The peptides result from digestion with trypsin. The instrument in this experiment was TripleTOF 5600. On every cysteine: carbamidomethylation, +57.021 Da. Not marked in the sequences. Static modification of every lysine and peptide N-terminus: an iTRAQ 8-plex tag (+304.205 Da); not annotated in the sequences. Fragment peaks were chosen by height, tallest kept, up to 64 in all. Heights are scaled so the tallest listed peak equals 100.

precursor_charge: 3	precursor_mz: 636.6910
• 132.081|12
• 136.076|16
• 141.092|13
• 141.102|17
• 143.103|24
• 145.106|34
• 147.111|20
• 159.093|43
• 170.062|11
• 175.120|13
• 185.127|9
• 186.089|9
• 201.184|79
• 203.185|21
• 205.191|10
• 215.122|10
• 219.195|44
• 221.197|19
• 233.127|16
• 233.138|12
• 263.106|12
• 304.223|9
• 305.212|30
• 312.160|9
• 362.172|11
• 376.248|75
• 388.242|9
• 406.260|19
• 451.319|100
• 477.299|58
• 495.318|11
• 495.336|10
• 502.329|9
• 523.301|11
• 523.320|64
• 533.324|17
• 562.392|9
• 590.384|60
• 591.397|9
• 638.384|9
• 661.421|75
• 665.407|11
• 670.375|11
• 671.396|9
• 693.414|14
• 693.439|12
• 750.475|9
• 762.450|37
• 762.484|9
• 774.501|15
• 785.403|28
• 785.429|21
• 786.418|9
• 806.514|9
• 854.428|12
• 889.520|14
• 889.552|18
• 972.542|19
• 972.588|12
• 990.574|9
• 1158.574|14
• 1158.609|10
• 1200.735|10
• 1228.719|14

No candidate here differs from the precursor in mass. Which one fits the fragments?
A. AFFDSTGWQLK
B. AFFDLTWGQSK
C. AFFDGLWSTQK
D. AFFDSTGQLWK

AFFDSTGQLWK, choice D.

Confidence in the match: near certain, 99%
Peak identities: 451.32 [y1]; 750.48 [y3]; 376.25 [b1]; 523.32 [b2]; 670.38 [b3]; 785.40 [b4]; 1158.57 [b8]; 854.43 [b5-H2O]; 495.32 [a2]; 159.09 [immonium W]; 305.21 [whole tag]
Probable co-eluting peptide: TAIAIDTILNQK, 3+, precursor 637.06. Ions: 477.30 [b2]; 661.42 [b4]; 693.41 [y3]; 774.50 [b5]; 990.57 [b7]